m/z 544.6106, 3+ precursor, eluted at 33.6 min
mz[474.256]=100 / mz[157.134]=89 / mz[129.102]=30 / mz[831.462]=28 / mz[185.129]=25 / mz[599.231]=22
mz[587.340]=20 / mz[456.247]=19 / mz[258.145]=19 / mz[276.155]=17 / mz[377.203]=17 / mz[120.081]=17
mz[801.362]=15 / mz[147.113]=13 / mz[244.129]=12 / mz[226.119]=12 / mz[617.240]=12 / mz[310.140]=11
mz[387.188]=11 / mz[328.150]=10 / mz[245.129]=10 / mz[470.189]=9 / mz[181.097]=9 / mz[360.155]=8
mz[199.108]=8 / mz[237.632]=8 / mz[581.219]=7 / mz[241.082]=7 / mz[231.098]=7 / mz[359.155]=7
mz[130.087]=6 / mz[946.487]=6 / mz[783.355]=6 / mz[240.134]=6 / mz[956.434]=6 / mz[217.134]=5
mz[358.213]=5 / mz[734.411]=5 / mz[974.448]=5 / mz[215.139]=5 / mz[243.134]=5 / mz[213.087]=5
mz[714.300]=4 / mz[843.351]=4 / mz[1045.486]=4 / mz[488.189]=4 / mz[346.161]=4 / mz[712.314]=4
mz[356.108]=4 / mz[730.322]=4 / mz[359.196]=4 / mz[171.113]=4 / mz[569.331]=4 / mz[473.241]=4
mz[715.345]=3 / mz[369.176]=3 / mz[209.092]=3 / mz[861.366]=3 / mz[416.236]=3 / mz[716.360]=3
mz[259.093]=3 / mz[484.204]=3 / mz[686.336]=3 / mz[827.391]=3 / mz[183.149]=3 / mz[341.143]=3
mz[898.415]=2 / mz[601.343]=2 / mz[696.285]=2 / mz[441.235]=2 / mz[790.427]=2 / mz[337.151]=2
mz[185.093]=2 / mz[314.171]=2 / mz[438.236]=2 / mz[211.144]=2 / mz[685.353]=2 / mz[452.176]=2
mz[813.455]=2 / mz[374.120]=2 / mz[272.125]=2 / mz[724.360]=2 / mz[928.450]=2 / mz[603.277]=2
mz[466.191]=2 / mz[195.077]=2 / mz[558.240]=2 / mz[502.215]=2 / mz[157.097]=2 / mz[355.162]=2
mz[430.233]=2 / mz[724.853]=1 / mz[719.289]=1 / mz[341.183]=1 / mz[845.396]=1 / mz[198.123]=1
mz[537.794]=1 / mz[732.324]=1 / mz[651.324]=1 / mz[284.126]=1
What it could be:
1. ALEEDKDPFLPTEK (0.99)
Modifications: none; Chemical formula: C73H114N16O26; Calculated monoisotopic mass: 1630.8090 Da; Precursor error: +0.6 ppm; Explained intensity: 78%; Precursor neutral mass: 1630.810 Da
Explained peaks: 120.08 = Imm-F | 129.10 = y1-H2O | 130.09 = y1-NH3 | 147.11 = y1 | 157.13 = a2 | 171.11 = internal PT-CO | 181.10 = internal PT-H2O | 183.15 = internal LP-CO | 185.09 = internal DP-CO | 185.13 = b2 | 199.11 = internal PT | 211.14 = internal LP | 213.09 = internal DP | 215.14 = internal LE-CO | 217.13 = internal PF-CO | 231.10 = internal TE | 237.63 = y4^2 | 241.08 = internal EE-H2O | 243.13 = internal LE | 244.13 = internal DK | 245.13 = internal PF | 258.15 = y2-H2O | 259.09 = internal EE | 276.16 = y2 | 310.14 = internal PTE-H2O | 314.17 = b3 | 328.15 = internal PTE | 341.18 = internal KDP | 356.11 = internal EED-H2O | 358.21 = internal PFL | 359.16 = internal DKD | 359.20 = y3-H2O | 360.16 = internal DPF | 374.12 = internal EED | 377.20 = y3 | 416.24 = y7^2 | 441.24 = internal LPTE | 456.25 = y4-H2O | 473.24 = internal DPFL | 474.26 = y4 | 502.22 = internal EEDK | 537.79 = y9^2 | 558.24 = b5 | 569.33 = y5-H2O | 587.34 = y5 | 685.35 = internal PFLPTE | 686.34 = b6 | 715.35 = y12-H2O^2 | 734.41 = y6 | 783.36 = b7-H2O | 801.36 = b7 | 813.46 = y7-H2O | 831.46 = y7 | 898.42 = b8 | 946.49 = y8 | 1045.49 = b9

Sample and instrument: Sample details: run type: standard. The experiment used HCD for fragmentation. Origin: chemical peptide synthesis.